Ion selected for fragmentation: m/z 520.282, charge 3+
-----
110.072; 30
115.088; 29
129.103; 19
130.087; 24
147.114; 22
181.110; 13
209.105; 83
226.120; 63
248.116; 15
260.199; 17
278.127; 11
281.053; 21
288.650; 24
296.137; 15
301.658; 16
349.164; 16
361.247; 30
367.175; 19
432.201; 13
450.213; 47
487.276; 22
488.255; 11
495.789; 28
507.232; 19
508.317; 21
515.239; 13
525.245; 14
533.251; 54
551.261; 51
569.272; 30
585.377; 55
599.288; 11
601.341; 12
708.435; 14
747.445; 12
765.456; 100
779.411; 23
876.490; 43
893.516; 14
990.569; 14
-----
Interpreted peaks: 147.114 -> y1 +K, 260.199 -> y2 +L, 361.247 -> y3 +T, 508.317 -> y4 +F, 708.435 -> y6 +SL, 765.456 -> y7 +G, 893.516 -> y8 +Q, 990.569 -> y9 +P, 495.789 -> y9²⁺, 209.105 -> b2 +HA, 296.137 -> b3 +S, 367.175 -> b4 +A, 569.272 -> b6 +TT, 129.103 -> y1-H2O, 130.087 -> y1-NH3, 747.445 -> y7-H2O, 876.490 -> y8-NH3, 487.276 -> y9-NH3²⁺, 278.127 -> b3-H2O, 349.164 -> b4-H2O, 450.213 -> b5-H2O, 551.261 -> b6-H2O, 181.110 -> a2, 226.120 -> int PQ, 110.072 -> imm H
Peptide: HASATTPQGSLFTLK
Chance of being right: 99%
PTMs: none
Elemental formula: C69H111N19O22
Intensity explained: 70%
Cleavages seen: 11 of 14
Protein: Leucine-rich repeat transmembrane protein FLRT1 (FLRT1, Q9NZU1)

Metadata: The origin of the sample is Homo sapiens. Peptide fragmentation: HCD.